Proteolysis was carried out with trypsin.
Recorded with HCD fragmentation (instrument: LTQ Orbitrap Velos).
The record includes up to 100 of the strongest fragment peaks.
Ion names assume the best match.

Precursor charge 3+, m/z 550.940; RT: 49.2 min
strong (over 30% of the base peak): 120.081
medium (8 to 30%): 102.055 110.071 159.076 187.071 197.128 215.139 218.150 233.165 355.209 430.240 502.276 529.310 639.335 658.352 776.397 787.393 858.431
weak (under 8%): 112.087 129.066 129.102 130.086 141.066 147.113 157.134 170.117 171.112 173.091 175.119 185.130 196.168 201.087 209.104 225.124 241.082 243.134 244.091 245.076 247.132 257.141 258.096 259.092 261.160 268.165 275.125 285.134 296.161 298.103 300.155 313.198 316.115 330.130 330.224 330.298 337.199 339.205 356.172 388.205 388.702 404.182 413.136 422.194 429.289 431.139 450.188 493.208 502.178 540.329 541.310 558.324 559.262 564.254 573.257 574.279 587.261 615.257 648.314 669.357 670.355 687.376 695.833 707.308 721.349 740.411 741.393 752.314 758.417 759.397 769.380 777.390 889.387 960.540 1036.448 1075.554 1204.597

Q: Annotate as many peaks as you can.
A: 147.11: y1+ +K; 218.15: y2+ +A; 355.21: y3+ +H; 502.28: y4+ +F; 639.34: y5+ +H; 776.40: y6+ +H; 388.70: y6++; 1075.55: y9+ +DAI; 1204.60: y10+ +E; 695.83: y12++ +GE; 261.16: b2+ +FL; 129.10: y1-H2O+; 130.09: y1-NH3+; 337.20: y3-H2O+; 243.13: y4-NH3++; 233.17: a2+; 157.13: int(AI-CO); 159.08: int(GE-CO); 171.11: int(LG); 185.13: int(AI); 187.07: int(GE); 209.10: int(HA); 241.08: int(EE-H2O); 245.08: int(ED); 247.13: int(HH-CO); 257.14: int(HF-CO); 259.09: int(EE); 275.13: int(HH); 285.13: int(HF); 298.10: int(GEE-H2O); 300.16: int(LGE); 316.12: int(GEE); 356.17: int(FHA); 422.19: int(HHF); 431.14: int(GEED); 102.06: immonium E; 110.07: immonium H; 120.08: immonium F

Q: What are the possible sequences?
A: FLGEEDAIHHFHAK (almost certain)

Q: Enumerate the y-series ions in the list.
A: y1, y2, y3, y4, y5, y6, y9, y10 and y12.

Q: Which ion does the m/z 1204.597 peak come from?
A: The identity of the m/z 1204.597 peak is y10+: the last 10 residues (EDAIHHFHAK), charge 1+.

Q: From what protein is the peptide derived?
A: Sugar phosphate isomerase/epimerase (JK351_04695, A0A8T5CK75), residues 213 to 226.